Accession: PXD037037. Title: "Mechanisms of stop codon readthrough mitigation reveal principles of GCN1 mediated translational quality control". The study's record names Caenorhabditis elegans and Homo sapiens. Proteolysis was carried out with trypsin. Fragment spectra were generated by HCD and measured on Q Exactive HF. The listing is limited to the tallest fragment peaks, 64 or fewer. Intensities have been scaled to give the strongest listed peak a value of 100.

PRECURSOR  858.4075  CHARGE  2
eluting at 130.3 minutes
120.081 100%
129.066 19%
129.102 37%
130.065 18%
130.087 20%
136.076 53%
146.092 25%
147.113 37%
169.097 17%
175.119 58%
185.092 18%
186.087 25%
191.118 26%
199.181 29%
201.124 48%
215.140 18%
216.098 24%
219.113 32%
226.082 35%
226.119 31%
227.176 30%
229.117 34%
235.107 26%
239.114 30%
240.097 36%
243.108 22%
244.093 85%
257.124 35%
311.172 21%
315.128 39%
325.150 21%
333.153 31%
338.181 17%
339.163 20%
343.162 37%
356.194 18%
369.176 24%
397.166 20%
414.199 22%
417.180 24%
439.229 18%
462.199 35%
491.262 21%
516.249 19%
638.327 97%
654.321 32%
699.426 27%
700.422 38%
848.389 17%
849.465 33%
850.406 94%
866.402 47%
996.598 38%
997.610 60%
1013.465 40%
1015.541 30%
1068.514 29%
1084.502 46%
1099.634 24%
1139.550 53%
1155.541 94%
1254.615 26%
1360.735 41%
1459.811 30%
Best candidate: FANEVAAFP[Oxidation]DFGTTGR
ID confidence: 70%
Alternative assignments: n/a
Ions assigned: 120.081 imm(F), 175.119 y(1), 191.118 a(2), 219.113 b(2), 315.128 ANE internal, 325.150 NEV-18 internal, 333.153 b(3), 343.162 NEV internal, 414.199 ANEV internal, 462.199 b(4), 491.262 y(5), 638.327 y(6), 848.389 y(8)-18, 850.406 b(8), 866.402 y(8), 1013.465 y(9), 1084.502 y(10), 1155.541 y(11), 1254.615 y(12)